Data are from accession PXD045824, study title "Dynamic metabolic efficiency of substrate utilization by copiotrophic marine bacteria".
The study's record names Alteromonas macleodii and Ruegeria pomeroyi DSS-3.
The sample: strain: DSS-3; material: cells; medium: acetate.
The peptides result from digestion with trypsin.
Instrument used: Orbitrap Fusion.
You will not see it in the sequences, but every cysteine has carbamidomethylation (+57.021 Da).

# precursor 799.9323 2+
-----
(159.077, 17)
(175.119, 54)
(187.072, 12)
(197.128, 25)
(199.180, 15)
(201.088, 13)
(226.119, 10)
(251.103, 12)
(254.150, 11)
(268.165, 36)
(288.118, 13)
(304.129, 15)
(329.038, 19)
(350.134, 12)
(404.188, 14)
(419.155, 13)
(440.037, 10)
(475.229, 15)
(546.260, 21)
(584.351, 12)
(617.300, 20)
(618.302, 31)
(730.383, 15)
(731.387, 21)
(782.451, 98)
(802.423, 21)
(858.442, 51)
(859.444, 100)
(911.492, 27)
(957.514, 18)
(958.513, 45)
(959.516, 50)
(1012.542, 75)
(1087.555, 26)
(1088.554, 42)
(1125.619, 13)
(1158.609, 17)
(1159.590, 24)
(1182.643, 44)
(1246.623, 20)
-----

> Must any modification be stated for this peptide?
No modification to report.

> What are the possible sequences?
LTAMGITEPTPIQAR
Est. probability: 0.99

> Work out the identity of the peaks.
y1+ = 175.119, b2-H2O+ = 197.128, b3-H2O+ = 268.165, y5+ = 584.351, y7+ = 782.451, y8+ = 911.492, y9+ = 1012.542, y10+ = 1125.619, y11+ = 1182.643

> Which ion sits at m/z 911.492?
The signal at m/z 911.492 corresponds to y8+, namely the last 8 residues (EPTPIQAR), charge 1+.

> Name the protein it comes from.
RNA helicase (SPO2478, V5UYF4, Ruegeria pomeroyi), residues 17 to 31.

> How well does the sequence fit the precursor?
The theoretical m/z is 799.9322, which gives an error of +0.2 ppm.